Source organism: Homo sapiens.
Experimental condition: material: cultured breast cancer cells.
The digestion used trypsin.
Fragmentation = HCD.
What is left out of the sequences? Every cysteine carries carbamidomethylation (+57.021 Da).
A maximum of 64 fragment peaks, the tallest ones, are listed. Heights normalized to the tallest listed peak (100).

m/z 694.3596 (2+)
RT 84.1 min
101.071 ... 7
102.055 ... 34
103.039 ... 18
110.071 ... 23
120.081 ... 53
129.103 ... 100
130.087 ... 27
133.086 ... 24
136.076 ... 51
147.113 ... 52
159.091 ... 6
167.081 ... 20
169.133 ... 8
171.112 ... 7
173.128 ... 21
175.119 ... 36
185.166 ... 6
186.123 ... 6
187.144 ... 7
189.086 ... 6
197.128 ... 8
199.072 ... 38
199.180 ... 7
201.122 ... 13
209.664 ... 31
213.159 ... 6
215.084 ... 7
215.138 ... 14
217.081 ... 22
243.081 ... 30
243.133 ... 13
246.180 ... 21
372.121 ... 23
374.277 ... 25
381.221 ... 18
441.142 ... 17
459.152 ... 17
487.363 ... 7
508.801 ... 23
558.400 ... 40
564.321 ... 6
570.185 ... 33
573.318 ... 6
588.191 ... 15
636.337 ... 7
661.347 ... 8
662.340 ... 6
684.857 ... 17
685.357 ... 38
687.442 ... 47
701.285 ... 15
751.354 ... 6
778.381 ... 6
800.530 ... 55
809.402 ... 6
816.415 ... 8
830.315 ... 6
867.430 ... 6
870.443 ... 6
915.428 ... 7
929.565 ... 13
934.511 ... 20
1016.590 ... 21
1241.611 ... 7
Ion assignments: 147.113 is y1, 246.180 is y2, 374.277 is y3, 487.363 is y4, 558.400 is y5, 687.442 is y6, 800.530 is y7, 929.565 is y8, 1016.590 is y9, 508.801 is y9^2, 573.318 is y10^2, 243.081 is b2, 372.121 is b3, 459.152 is b4, 588.191 is b5, 701.285 is b6, 830.315 is b7, 1241.611 is b11, 129.103 is y1-H2O, 130.087 is y1-NH3, 564.321 is y10-H2O^2, 441.142 is b4-H2O, 570.185 is b5-H2O, 215.084 is a2, 685.357 is parent-H2O^2, 189.086 is internal ES-CO, 199.072 is internal ES-H2O, 215.138 is internal EL-CO, 217.081 is internal ES, 243.133 is internal EL, 101.071 is imm Q, 102.055 is imm E
Candidate: [Gln->pyro-Glu]-QMESELEALKVK [99%]
Modified residues: cyclisation to pyroglutamate on the N-terminus; Chemical formula: C60H102N14O21S; Precursor error: -1.3 ppm; Matched intensity: 63%; Protein: Serine/threonine-protein kinase MRCK beta (CDC42BPB, Q9Y5S2); Protein positions: 656-667; Taxon: Homo sapiens; Precursor neutral mass: 1386.705 Da